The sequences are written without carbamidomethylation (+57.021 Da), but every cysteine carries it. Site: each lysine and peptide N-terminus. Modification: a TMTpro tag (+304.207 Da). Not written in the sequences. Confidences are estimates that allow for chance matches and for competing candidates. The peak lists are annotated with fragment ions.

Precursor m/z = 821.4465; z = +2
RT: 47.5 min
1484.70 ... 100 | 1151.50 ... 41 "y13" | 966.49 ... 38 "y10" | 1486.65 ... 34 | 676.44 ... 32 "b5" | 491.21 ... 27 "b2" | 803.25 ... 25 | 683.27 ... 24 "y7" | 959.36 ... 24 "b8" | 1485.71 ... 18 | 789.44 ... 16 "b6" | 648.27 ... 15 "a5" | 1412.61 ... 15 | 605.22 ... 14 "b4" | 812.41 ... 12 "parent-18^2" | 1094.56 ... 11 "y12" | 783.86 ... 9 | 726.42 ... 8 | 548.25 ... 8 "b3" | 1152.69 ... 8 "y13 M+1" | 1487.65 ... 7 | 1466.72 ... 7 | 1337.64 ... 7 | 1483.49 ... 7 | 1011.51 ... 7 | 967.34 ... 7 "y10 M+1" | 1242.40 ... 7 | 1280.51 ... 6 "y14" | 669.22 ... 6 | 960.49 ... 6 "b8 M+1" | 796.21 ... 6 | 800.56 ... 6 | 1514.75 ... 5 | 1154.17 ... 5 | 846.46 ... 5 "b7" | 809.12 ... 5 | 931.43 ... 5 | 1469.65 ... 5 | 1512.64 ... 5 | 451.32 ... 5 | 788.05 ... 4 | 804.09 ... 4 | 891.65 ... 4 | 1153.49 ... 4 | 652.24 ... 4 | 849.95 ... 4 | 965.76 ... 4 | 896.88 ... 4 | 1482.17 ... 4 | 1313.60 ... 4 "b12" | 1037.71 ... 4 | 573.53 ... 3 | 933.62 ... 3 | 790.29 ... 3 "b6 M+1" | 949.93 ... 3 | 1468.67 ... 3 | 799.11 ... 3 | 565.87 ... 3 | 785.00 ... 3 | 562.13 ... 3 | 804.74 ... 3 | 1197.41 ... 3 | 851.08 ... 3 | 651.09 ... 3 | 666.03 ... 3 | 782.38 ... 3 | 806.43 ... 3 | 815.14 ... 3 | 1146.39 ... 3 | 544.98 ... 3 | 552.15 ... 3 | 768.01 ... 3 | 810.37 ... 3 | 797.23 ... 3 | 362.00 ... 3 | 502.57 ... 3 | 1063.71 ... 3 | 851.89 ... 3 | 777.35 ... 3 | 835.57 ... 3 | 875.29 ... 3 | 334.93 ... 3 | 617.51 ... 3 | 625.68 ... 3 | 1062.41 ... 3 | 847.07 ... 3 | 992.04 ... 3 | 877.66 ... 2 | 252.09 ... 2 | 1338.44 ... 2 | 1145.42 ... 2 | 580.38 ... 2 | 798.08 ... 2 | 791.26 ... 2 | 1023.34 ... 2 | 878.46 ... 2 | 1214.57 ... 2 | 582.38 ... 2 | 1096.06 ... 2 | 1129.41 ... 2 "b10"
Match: GEGGAP(+15.99)GLP(+15.99)GIAGPR
Certainty: 75%
Lower-ranked matches: none found

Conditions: In terms of species, the sample is from Homo sapiens. The protein sample was treated with trypsin for digestion. The instrument was Orbitrap Fusion Lumos, and the fragmentation method was CID. Expect fragment mass errors of up to 0.5 m/z.